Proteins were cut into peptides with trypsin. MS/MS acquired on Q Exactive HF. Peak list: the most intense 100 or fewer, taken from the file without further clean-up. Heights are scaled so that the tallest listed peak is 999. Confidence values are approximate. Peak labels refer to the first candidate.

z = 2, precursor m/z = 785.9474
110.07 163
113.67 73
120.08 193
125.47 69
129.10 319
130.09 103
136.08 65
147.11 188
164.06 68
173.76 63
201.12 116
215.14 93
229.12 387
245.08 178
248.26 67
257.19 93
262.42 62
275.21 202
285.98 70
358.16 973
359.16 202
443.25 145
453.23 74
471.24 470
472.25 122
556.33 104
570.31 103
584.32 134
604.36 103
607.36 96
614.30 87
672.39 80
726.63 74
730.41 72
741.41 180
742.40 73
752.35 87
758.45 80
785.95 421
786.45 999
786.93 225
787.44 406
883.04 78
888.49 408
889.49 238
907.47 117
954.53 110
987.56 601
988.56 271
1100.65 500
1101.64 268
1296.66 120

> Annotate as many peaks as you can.
147.11: y1, 275.21: y2, 604.36: y5, 888.49: y7, 987.56: y8, 1100.65: y9, 607.36: y10(2+), 229.12: b2, 358.16: b3, 471.24: b4, 584.32: b5, 129.10: y1-H2O, 130.09: y1-NH3, 257.19: y2-H2O, 453.23: b4-H2O, 201.12: a2, 443.25: a4, 556.33: a5, 245.08: internal-DE, 110.07: Imm-H, 120.08: Imm-F, 359.16: b3+i, 472.25: b4+i, 988.56: y8+i

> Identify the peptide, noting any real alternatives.
IDEIIVFHSLEKK
Estimated probability: 99%
Alternatives: none close